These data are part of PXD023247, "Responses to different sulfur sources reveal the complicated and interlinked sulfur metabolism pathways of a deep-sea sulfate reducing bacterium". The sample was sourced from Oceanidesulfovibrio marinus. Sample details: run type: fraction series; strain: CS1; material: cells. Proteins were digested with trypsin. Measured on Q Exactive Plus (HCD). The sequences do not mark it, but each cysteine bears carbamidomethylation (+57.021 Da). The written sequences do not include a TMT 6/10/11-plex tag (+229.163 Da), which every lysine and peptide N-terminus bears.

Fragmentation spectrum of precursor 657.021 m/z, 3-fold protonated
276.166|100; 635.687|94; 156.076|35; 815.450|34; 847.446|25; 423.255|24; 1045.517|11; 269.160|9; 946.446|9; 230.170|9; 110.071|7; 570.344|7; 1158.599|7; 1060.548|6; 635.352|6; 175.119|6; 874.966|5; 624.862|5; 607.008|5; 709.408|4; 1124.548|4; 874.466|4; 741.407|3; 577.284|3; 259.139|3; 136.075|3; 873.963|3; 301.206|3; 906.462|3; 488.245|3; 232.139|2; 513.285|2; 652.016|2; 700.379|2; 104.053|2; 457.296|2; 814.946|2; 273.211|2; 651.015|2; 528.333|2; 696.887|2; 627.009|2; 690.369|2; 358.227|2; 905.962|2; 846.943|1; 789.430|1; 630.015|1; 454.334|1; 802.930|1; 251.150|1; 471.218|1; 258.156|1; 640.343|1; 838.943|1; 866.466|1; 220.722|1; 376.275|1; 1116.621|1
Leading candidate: AM(ox)ELYGVDKPDTR (almost certain, 99%)
Modifications: oxidation on M2; Monoisotopic mass: 1968.0392 Da; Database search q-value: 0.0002; Protein: Aspartate--tRNA(Asp/Asn) ligase (aspS, A0A6P1ZJT6); Location: 306-318; Taxon: Oceanidesulfovibrio marinus; Precursor neutral mass: 1968.041 Da; Stretches of unproven order: M2-E3, G6-D8, P10-D11
Peak identities:
m/z 104.05: immonium M
m/z 136.08: immonium Y
m/z 175.12: y1
m/z 230.17: tag ion
m/z 258.16: y2-H2O
m/z 259.14: y2-NH3
m/z 273.21: a1
m/z 276.17: y2
m/z 301.21: b1
m/z 423.26: y5 2+
m/z 471.22: y4-NH3
m/z 488.25: y4
m/z 513.29: b3-CH4SO
m/z 570.34: int. DKP
m/z 577.28: b3
m/z 635.69: parent-CH4SO 3+
m/z 640.34: y9 2+
m/z 651.02: parent-H2O 3+
m/z 690.37: b4
m/z 696.89: y10 2+
m/z 741.41: b9 2+
m/z 789.43: b5-CH4SO
m/z 847.45: b11 2+
m/z 1060.55: b8-CH4SO
m/z 1116.62: y8
m/z 1124.55: b8